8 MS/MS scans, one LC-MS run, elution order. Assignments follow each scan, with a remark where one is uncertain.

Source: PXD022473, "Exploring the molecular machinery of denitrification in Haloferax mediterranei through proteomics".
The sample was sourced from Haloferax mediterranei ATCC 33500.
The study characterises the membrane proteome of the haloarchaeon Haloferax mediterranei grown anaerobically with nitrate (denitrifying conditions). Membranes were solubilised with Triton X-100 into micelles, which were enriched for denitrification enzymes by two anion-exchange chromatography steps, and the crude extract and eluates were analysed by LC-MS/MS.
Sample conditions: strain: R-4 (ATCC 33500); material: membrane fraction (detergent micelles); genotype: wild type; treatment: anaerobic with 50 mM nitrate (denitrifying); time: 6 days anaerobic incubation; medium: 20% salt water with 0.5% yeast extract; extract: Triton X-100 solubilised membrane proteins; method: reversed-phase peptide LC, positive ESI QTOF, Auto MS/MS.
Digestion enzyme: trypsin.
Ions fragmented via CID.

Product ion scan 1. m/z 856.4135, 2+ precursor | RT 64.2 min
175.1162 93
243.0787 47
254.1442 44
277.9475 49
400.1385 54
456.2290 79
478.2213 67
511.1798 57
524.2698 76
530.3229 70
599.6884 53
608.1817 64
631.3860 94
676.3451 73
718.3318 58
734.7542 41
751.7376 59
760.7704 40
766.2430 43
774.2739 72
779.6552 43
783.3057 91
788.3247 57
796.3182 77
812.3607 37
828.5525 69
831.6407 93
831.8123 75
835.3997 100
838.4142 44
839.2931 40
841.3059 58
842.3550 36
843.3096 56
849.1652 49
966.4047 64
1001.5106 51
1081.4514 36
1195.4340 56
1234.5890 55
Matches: unidentified

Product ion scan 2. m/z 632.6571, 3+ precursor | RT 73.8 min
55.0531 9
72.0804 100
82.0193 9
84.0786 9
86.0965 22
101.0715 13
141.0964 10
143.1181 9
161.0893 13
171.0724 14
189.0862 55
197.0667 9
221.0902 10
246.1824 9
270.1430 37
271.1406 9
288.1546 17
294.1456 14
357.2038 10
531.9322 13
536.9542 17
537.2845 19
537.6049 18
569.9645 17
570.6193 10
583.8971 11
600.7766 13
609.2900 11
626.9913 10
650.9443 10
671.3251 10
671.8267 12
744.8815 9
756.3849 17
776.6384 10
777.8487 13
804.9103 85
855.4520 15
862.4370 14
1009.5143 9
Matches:
1. TSVPGIVGEPAETAVGYVK and a sodium ion in place of a proton (+21.982 Da), position not fixed by the fragments 30%
Peaks accounted for: 246.1824 -> y2; 671.3251 -> y13++; 756.3849 -> y15++; 804.9103 -> y16++; 569.9645 -> y17+++; 189.0862 -> b2; 288.1546 -> b3; 862.4370 -> b9; 270.1430 -> b3-H2O; 161.0893 -> a2; 626.9913 -> precursor-NH3+++; 221.0902 -> GY internal; 72.0804 -> immonium V; 86.0965 -> immonium L/I; 671.8267 -> y13++ 13C

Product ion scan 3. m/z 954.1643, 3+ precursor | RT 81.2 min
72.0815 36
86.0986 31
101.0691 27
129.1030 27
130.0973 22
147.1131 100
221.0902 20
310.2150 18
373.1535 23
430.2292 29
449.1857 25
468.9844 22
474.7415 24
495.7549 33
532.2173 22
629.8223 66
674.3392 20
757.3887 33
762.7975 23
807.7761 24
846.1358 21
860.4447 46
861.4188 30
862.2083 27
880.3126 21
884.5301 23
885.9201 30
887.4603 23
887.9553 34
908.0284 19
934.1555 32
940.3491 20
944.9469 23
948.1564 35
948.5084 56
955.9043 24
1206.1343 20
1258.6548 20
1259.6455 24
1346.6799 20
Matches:
1. YGVEMRPLVVNLAASGDVKPSDITEAK at M+1 90%
Peaks accounted for: 147.1131 -> y1; 860.4447 -> y8; 1259.6455 -> y12; 1346.6799 -> y13; 1206.1343 -> y23++; 221.0902 -> b2; 1258.6548 -> b11; 629.8223 -> b11++; 129.1030 -> y1-H2O; 430.2292 -> y4-H2O; 948.5084 -> y19-H2O++; 948.1564 -> precursor-NH3+++; 72.0815 -> immonium V; 86.0986 -> immonium L/I

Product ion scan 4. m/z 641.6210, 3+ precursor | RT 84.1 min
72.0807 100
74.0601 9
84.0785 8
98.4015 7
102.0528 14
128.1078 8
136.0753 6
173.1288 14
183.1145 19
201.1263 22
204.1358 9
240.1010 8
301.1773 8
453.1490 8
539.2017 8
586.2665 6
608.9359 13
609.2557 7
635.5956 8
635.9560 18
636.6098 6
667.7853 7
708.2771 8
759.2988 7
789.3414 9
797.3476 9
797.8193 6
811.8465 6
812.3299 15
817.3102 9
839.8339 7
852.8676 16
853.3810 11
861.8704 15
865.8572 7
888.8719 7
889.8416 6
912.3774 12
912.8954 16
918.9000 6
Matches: not identified

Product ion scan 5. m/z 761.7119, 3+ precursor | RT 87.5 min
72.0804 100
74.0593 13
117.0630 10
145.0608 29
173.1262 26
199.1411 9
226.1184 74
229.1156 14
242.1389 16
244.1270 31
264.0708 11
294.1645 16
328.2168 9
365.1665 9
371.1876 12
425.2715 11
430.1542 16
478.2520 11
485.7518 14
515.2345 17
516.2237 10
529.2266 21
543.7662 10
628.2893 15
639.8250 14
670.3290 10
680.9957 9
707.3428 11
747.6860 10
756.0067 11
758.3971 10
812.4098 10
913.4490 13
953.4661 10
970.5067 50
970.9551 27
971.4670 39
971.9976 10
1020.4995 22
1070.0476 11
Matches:
1. (+43.01)-TVVDGEQVVDLDPDIGYLHR 40%
Peaks accounted for: 970.5067 -> y8; 485.7518 -> y8++; 913.4490 -> y16++; 970.9551 -> y17++; 1020.4995 -> y18++; 1070.0476 -> y19++; 145.0608 -> b1; 244.1270 -> b2; 515.2345 -> b5; 294.1645 -> y2-H2O; 226.1184 -> b2-H2O; 953.4661 -> b9-NH3; 117.0630 -> a1; 199.1411 -> VV internal; 229.1156 -> DL internal; 371.1876 -> VVDG internal; 430.1542 -> DGEQ internal; 72.0804 -> immonium V; 74.0593 -> immonium T

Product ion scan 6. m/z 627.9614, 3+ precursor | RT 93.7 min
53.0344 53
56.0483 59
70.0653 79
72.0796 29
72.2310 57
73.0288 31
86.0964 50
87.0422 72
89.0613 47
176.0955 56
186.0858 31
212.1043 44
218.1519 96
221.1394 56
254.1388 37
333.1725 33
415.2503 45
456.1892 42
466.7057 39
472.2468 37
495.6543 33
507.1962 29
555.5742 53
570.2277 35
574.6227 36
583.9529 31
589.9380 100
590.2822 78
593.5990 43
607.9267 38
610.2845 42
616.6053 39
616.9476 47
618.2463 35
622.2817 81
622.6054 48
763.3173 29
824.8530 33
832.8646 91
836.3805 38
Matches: no peptide assigned

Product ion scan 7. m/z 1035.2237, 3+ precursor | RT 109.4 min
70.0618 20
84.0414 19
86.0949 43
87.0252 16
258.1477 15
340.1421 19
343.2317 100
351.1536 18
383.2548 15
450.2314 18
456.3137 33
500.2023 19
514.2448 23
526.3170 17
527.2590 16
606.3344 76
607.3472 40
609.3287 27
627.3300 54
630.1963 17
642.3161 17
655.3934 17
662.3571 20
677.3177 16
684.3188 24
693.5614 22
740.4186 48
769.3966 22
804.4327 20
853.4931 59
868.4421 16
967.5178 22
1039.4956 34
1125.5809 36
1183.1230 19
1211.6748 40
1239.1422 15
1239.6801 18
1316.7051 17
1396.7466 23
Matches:
1. ELDVGILLPETGDLAAVGQPM(+15.99)IQAAQIPVK at M+1 90%
Peaks accounted for: 343.2317 -> y3; 456.3137 -> y4; 1211.6748 -> y11; 606.3344 -> y11++; 1396.7466 -> y13; 1125.5809 -> y22++; 514.2448 -> b5; 627.3300 -> b6; 740.4186 -> b7; 853.4931 -> b8; 340.1421 -> b3-H2O; 86.0949 -> immonium L/I

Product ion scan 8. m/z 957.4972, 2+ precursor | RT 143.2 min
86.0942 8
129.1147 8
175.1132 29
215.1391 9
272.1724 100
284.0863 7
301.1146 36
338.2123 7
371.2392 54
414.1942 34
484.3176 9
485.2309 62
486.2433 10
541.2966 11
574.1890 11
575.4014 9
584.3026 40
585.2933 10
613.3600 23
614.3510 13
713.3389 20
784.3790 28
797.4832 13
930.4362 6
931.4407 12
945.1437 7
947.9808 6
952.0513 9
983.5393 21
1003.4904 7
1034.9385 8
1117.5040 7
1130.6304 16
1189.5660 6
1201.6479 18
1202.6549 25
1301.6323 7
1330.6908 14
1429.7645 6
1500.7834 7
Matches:
1. (+43.01)-EQLAVEAFADALELVPR 90%
Peaks accounted for: 272.1724 -> y2; 371.2392 -> y3; 484.3176 -> y4; 613.3600 -> y5; 797.4832 -> y7; 983.5393 -> y9; 1130.6304 -> y10; 1201.6479 -> y11; 1330.6908 -> y12; 1429.7645 -> y13; 1500.7834 -> y14; 301.1146 -> b2; 414.1942 -> b3; 485.2309 -> b4; 584.3026 -> b5; 713.3389 -> b6; 784.3790 -> b7; 931.4407 -> b8; 1117.5040 -> b10; 1301.6323 -> b12; 284.0863 -> b2-NH3; 86.0942 -> immonium L/I; 1202.6549 -> y11 13C